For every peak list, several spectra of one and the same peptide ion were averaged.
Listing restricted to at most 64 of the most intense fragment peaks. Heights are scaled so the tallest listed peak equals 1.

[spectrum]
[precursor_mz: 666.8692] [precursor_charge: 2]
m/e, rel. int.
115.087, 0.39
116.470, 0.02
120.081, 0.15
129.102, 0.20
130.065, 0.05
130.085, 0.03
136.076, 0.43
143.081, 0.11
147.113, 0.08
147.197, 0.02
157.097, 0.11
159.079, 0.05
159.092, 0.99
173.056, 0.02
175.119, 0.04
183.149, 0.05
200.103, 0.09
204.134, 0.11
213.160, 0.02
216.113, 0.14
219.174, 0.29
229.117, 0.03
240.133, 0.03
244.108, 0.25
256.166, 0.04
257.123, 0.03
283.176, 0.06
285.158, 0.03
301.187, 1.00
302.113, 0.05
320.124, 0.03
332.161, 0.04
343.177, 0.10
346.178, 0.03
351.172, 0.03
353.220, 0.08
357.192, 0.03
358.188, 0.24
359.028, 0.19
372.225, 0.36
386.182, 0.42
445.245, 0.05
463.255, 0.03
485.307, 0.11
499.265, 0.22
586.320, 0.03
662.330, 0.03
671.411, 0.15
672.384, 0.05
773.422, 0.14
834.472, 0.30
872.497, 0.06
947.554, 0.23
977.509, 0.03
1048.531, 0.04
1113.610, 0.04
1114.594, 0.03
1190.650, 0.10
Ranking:
1. [+43.0058]-VGWLYSVIAPGK (99%)
Modified residues: carbamylation on the N-terminus | Chemical formula: C64H97N15O16 | Bonds covered: 10 of 11 | Organism: Escherichia coli | Residues whose order the peaks leave open: S6-V7
What each peak is:
| m/z | ion |
|---|---|
| 115.087 | a1 |
| 129.102 | y1-H2O |
| 130.085 | y1-NH3 |
| 136.076 | imm. Y |
| 143.081 | b1 |
| 147.113 | y1 |
| 159.092 | imm. W |
| 200.103 | b2 |
| 204.134 | y2 |
| 213.160 | int. VI |
| 216.113 | int. GW-CO |
| 244.108 | int. GW |
| 283.176 | y3-H2O |
| 301.187 | y3 |
| 357.192 | int. GWL |
| 358.188 | a3 |
| 372.225 | y4 |
| 386.182 | b3 |
| 463.255 | int. LYSV |
| 485.307 | y5 |
| 499.265 | b4 |
| 662.330 | b5 |
| 671.411 | y7 |
| 834.472 | y8 |
| 947.554 | y9 |
| 1190.650 | y11 |

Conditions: Sample organism: Escherichia coli. The fragments were produced by HCD.